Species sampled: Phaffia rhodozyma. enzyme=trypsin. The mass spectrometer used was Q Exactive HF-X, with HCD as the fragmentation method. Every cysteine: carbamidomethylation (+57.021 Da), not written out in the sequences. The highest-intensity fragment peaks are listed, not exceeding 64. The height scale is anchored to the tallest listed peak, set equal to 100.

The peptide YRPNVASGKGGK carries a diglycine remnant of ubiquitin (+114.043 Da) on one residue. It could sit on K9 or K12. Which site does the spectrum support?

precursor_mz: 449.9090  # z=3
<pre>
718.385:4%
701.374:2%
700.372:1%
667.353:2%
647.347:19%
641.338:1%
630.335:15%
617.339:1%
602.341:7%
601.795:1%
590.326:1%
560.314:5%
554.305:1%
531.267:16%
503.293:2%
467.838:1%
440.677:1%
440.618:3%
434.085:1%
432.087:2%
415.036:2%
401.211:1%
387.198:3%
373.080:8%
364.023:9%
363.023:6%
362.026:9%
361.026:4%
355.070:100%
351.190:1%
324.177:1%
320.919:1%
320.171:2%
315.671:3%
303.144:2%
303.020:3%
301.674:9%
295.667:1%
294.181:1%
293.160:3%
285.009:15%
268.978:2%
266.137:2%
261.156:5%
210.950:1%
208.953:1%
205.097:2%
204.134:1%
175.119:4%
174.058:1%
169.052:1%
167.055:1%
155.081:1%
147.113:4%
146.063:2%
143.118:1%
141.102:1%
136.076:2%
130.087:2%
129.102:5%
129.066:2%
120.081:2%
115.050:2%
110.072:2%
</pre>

YRPNVASGK(+114.04)GGK, modified at K9. Putting the modification on K9 matches y1 at 147.113 and y2 at 204.134; putting it on K12 does not.

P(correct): 99%
Peaks accounted for:
ion	m/z
y1-H2O	129.102
y1-NH3	130.087
imm Y	136.076
y1	147.113
y2	204.134
y3	261.156
b4²⁺	266.137
b2-NH3	303.144
b5²⁺	315.671
b2	320.171
y6²⁺	324.177
b6²⁺	351.190
int. SGK(+114.04)	387.198
y4	503.293
b4	531.267
y5	560.314
a5	602.341
b5	630.335
y6	647.347
y7-H2O	700.372
b6	701.374
y7	718.385